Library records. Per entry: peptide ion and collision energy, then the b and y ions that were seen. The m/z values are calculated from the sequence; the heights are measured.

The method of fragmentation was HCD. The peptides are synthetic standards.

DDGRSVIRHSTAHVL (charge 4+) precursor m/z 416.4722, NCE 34
• [132.102, 482] [y1]
• [222.596, 26] [b4++]
• [231.061, 151] [b2]
• [231.170, 439] [y2]
• [314.177, 22] [y6++]
• [346.181, 47] [b9+++]
• [368.229, 105] [y3]
• [382.706, 28] [y7++]
• [439.266, 131] [y4]
• [444.184, 75] [b4]
• [450.238, 195] [b8++]
• [460.757, 95] [y8++]
• [478.276, 198] [y13+++]
• [516.618, 142] [y14+++]
• [517.299, 157] [y9++]
• [518.768, 98] [b9++]
• [531.216, 65] [b5]
• [562.284, 60] [b10++]
• [612.808, 396] [b11++]
• [648.326, 999] [b12++]
• [716.856, 142] [b13++]
• [764.405, 29] [y7]

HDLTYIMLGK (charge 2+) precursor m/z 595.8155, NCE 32
• [147.113, 319] [y1]
• [204.134, 999] [y2]
• [253.093, 976] [b2]
• [317.218, 547] [y3]
• [366.177, 210] [b3]
• [372.190, 57] [b6++]
• [413.231, 21] [y7++]
• [437.710, 13] [b7++]
• [448.259, 408] [y4]
• [467.225, 152] [b4]
• [561.343, 130] [y5]
• [630.288, 491] [b5]
• [724.406, 107] [y6]
• [743.372, 748] [b6]
• [825.454, 193] [y7]
• [874.413, 512] [b7]
• [938.538, 310] [y8]
• [987.497, 82] [b8]
• [1044.518, 31] [b9]
• [1053.565, 353] [y9]

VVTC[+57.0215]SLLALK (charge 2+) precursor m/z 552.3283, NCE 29
• [147.113, 151] [y1]
• [199.144, 345] [b2]
• [260.197, 78] [y2]
• [300.192, 36] [b3]
• [331.234, 67] [y3]
• [444.318, 37] [y4]
• [453.260, 122] [y8++]
• [557.402, 69] [y5]
• [644.434, 197] [y6]
• [804.465, 280] [y7]
• [905.512, 999] [y8]
• [1004.581, 92] [y9]

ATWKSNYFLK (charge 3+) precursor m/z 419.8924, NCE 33
• [147.113, 852] [y1]
• [173.092, 273] [b2]
• [204.136, 115] [y3++]
• [260.197, 420] [y2]
• [407.265, 378] [y3]
• [450.253, 174] [y7++]
• [543.293, 115] [y8++]
• [570.329, 136] [y4]
• [684.372, 162] [y5]
• [771.404, 999] [y6]
• [899.499, 594] [y7]